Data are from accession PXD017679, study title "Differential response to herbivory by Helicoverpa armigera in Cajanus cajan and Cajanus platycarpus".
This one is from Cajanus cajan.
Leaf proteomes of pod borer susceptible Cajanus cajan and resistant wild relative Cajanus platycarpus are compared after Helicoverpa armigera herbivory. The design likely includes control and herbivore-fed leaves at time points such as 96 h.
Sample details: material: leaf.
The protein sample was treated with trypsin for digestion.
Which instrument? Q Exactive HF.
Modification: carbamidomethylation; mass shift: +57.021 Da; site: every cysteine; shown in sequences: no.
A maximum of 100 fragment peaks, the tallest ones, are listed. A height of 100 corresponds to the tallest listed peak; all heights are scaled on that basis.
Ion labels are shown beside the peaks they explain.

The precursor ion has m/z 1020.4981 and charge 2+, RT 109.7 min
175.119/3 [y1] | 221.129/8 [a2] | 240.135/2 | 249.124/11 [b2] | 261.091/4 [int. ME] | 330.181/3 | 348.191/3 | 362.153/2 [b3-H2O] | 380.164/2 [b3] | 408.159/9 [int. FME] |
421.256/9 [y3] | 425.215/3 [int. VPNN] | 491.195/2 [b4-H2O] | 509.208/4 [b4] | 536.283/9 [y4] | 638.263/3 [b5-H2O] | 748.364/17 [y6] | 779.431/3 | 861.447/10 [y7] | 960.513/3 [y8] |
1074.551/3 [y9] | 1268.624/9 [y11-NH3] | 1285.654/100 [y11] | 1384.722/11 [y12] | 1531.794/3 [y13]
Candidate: TFMEFVPNNVLPDDFVR
Reliability: 99%
Other contenders: none
Formula: C94H138N22O27S | Calculated mass: 2038.9822 Da | Mass error: -0.3 ppm | Intensity explained: 95% | Backbone bonds with an ion: 12 of 16 | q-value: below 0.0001 | From protein: Pyridine nucleotide-disulfide oxidoreductase domain-containing protein 2 (KK1_024842, A0A151SEH8) | Protein positions: 329-345 | Species: Cajanus cajan